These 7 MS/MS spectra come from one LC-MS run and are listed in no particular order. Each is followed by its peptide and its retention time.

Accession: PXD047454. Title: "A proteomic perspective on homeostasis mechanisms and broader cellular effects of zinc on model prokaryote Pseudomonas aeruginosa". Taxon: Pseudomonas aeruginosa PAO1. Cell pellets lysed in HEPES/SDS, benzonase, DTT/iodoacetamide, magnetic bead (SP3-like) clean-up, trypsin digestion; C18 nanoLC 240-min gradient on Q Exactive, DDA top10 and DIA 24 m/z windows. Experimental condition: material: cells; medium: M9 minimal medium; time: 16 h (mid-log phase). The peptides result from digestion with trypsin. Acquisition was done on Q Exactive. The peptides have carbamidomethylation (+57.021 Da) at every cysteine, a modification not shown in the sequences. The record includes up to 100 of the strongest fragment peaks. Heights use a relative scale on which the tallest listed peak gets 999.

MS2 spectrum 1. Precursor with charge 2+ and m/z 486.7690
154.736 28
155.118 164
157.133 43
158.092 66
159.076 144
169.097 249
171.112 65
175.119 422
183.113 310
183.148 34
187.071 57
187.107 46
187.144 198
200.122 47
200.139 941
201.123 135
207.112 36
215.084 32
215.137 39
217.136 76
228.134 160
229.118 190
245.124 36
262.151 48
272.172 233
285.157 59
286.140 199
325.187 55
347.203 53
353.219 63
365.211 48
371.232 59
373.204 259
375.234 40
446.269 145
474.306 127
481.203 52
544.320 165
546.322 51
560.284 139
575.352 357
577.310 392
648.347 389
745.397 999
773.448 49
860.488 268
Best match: NLPAMTLGR, probability 0.99
Assigned peaks: 175.119 -> y1 | 446.269 -> y4 | 577.310 -> y5 | 648.347 -> y6 | 745.397 -> y7 | 373.204 -> y7++ | 228.134 -> b2 | 325.187 -> b3 | 158.092 -> y1-NH3 | 560.284 -> y5-NH3 | 200.139 -> a2 | 169.097 -> internal PA | 171.112 -> internal LG | 187.144 -> internal TL-CO | 215.137 -> internal TL
RT (min): 97.8

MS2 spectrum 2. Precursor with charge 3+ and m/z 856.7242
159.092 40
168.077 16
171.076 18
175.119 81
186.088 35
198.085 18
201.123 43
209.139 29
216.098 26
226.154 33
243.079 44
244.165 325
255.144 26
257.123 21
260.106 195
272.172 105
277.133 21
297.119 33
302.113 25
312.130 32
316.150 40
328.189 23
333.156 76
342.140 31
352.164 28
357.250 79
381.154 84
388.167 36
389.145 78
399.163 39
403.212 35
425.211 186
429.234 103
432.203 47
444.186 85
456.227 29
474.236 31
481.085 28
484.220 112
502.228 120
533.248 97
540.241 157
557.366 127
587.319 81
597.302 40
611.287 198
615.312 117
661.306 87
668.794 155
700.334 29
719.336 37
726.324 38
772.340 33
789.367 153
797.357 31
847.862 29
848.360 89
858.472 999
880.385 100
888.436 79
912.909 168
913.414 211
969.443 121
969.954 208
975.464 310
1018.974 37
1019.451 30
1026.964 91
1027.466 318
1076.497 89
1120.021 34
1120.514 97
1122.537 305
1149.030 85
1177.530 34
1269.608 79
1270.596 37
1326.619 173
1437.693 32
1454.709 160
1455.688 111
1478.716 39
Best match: SGAGGSVDLLPYDDQGRPQDDYSR, probability 0.99
Assigned peaks: 175.119 -> y1 | 425.211 -> y3 | 540.241 -> y4 | 880.385 -> y7 | 611.287 -> y10++ | 668.794 -> y11++ | 726.324 -> y12++ | 912.909 -> y15++ | 969.443 -> y16++ | 1026.964 -> y17++ | 1076.497 -> y18++ | 1120.021 -> y19++ | 216.098 -> b3 | 1019.451 -> y8-NH3 | 847.862 -> y14-NH3++ | 198.085 -> b3-H2O | 312.130 -> b5-H2O | 399.163 -> b6-H2O | 186.088 -> internal GAG | 328.189 -> internal VDL | 913.414 -> y15++ iso1
RT (min): 110.4

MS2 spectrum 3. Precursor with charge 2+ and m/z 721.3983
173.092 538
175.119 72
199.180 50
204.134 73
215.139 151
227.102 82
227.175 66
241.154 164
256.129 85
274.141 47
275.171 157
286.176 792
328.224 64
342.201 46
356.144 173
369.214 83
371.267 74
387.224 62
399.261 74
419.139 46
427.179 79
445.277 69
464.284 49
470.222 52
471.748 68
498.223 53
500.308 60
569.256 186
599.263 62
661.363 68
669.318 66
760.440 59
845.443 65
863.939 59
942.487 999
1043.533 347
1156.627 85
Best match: TALLTPEEAAAVAGK, probability 0.99
Assigned peaks: 204.134 -> y2 | 275.171 -> y3 | 445.277 -> y5 | 845.443 -> y9 | 942.487 -> y10 | 471.748 -> y10++ | 1043.533 -> y11 | 1156.627 -> y12 | 173.092 -> b2 | 286.176 -> b3 | 399.261 -> b4 | 500.308 -> b5 | 371.267 -> a4 | 199.180 -> internal LL-CO | 215.139 -> internal LT | 227.102 -> internal PE | 227.175 -> internal LL | 328.224 -> internal LLT | 356.144 -> internal PEE | 427.179 -> internal PEEA | 498.223 -> internal PEEAA | 569.256 -> internal PEEAAA
RT (min): 116.8

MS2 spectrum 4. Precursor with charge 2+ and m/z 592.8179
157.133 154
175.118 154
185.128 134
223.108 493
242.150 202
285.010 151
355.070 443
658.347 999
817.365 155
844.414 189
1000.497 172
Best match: LAGVADPEEKR, probability 0.99
Assigned peaks: 175.118 -> y1 | 658.347 -> y5 | 844.414 -> y7 | 1000.497 -> y9 | 185.128 -> b2 | 242.150 -> b3 | 157.133 -> a2
RT (min): 38.5

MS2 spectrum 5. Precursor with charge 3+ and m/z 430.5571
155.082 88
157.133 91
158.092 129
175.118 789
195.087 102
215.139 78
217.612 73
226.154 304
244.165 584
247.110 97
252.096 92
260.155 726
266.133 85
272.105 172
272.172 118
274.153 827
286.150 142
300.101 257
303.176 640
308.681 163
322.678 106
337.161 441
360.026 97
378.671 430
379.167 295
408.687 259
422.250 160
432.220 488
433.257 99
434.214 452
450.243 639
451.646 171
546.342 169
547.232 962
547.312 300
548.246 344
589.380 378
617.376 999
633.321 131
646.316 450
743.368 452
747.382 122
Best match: AAHGLPPVDEQR, probability 0.99
Assigned peaks: 175.118 -> y1 | 303.176 -> y2 | 432.220 -> y3 | 646.316 -> y5 | 743.368 -> y6 | 337.161 -> b4 | 450.243 -> b5 | 274.153 -> b6++ | 322.678 -> b7++ | 158.092 -> y1-NH3 | 286.150 -> y2-NH3 | 422.250 -> a5
RT (min): 43.2

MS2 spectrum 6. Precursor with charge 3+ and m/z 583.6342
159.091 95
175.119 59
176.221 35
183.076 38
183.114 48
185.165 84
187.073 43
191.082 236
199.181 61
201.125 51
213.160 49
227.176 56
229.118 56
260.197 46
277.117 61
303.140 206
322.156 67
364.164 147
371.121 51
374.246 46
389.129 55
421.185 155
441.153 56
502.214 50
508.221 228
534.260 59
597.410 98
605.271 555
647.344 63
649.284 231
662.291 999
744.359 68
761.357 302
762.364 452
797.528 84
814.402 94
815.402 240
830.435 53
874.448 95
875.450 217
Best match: IDSGEFLILVGPSGCGK, probability 0.99
Assigned peaks: 364.164 -> y3 | 421.185 -> y4 | 508.221 -> y5 | 605.271 -> y6 | 303.140 -> y6++ | 662.291 -> y7 | 761.357 -> y8 | 874.448 -> y9 | 229.118 -> b2 | 502.214 -> b5 | 649.284 -> b6 | 762.364 -> b7 | 875.450 -> b8 | 744.359 -> b7-H2O | 201.125 -> a2 | 185.165 -> internal LV-CO | 187.073 -> internal GE | 199.181 -> internal LI-CO | 213.160 -> internal LV | 227.176 -> internal LI | 277.117 -> internal EF | 374.246 -> internal FLI | 389.129 -> internal DSGE
RT (min): 161.6

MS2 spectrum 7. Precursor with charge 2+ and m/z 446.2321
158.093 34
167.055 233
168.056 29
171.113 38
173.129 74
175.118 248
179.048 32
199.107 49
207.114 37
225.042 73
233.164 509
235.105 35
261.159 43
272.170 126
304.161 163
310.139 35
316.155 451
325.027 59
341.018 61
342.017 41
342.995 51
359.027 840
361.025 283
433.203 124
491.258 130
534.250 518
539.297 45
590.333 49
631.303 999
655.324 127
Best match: LFPTEER, probability 0.99
Assigned peaks: 175.118 -> y1 | 304.161 -> y2 | 433.203 -> y3 | 534.250 -> y4 | 631.303 -> y5 | 316.155 -> y5++ | 261.159 -> b2 | 158.093 -> y1-NH3 | 233.164 -> a2 | 171.113 -> internal PT-CO | 199.107 -> internal PT
RT (min): 60.8